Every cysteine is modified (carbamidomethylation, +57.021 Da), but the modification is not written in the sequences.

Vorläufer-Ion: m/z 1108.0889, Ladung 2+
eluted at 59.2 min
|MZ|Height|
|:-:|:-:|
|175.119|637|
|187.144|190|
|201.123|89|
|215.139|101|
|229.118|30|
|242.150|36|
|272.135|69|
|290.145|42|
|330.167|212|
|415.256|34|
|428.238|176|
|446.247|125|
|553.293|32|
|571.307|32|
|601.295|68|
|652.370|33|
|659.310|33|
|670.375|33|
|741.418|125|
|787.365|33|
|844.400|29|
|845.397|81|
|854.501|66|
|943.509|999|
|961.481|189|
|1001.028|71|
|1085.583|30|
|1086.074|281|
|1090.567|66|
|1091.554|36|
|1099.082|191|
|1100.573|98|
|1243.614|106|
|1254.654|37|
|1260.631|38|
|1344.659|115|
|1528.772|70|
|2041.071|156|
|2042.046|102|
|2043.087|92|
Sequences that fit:
* TLDIQVALTGLEVWTERDR (almost certain)
Modifications: none; Calculated mass: 2214.1644 Da; Precursor error: -0.5 ppm; Order taken from the database: T1-L2, I4-Q5, G10-E12, V13-E16
Peaks accounted for:
175.119  y(1)
290.145  y(2)
446.247  y(3)
961.481  y(7)
1260.631  y(10)
943.509  y(16)++
1001.028  y(17)++
215.139  b(2)
330.167  b(3)
571.307  b(5)
670.375  b(6)
741.418  b(7)
854.501  b(8)
2041.071  b(18)
272.135  y(2)-H2O
428.238  y(3)-H2O
659.310  y(5)-NH3
844.400  y(6)-H2O
845.397  y(6)-NH3
1243.614  y(10)-NH3
1344.659  y(11)-NH3
1528.772  y(13)-NH3
553.293  b(5)-H2O
652.370  b(6)-H2O
187.144  a(2)
1099.082  precursor-H2O++
201.123  int LD-CO
229.118  int LD
242.150  int IQ

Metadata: In terms of species, the sample is from Homo sapiens. The peptides result from digestion with trypsin. Note that fragmentation was by HCD.